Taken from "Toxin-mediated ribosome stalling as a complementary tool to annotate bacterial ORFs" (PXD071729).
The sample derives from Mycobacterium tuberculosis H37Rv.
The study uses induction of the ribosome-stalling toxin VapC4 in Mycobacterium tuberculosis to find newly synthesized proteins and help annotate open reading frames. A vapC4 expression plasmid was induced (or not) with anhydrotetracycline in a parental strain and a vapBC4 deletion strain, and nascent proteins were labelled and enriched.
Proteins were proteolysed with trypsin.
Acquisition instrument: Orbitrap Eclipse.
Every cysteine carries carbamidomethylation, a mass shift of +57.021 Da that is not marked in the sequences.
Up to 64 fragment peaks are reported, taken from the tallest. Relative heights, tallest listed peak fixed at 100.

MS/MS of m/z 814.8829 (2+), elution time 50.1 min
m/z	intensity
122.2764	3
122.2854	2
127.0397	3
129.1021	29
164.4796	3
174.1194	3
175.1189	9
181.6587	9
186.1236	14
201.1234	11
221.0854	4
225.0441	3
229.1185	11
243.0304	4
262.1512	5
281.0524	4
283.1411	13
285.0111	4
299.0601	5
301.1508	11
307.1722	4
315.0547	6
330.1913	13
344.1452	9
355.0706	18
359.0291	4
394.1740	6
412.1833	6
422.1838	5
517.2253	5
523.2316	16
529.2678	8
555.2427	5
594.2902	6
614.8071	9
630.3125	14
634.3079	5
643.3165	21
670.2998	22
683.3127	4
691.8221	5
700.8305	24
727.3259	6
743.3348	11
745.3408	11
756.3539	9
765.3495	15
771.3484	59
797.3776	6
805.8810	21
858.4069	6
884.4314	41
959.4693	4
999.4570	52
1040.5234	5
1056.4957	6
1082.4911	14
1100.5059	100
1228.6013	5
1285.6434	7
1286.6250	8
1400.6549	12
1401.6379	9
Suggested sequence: VEDGKTDITFTCSR - 0.99
Formula: C67H109N19O26S
Monoisotopic mass: 1627.7512 Da
Precursor error: +0.0 ppm
Intensity explained: 71%
Backbone bonds with an ion: 13 of 13
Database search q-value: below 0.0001
From protein: Aspartokinase (ask, P9WPX3)
Position in protein: 303-316
Organism: Mycobacterium tuberculosis
Annotated peaks: y_9 at 1100.5059, y_6 at 771.3484, y_8 at 999.4570, y_7 at 884.4314, y_12^2+ at 700.8305, y_5 at 670.2998, y_11^2+ at 643.3165, precursor-H2O^2+ at 805.8810, y_4 at 523.2316, y_13^2+ at 765.3495, b_6 at 630.3125, GK internal at 186.1236, y_9-H2O at 1082.4911, y_12 at 1400.6549, a_2 at 201.1234, b_7 at 745.3408, DGK internal at 301.1508, b_2 at 229.1185, y_10^2+ at 614.8071, b_3 at 344.1452, y_13-H2O^2+ at 756.3539, y_1 at 175.1189, b_5 at 529.2678, b_7-H2O at 727.3259, y_10 at 1228.6013, y_11-H2O^2+ at 634.3079, y_12-H2O^2+ at 691.8221, y_3 at 422.1838, y_2 at 262.1512, b_9 at 959.4693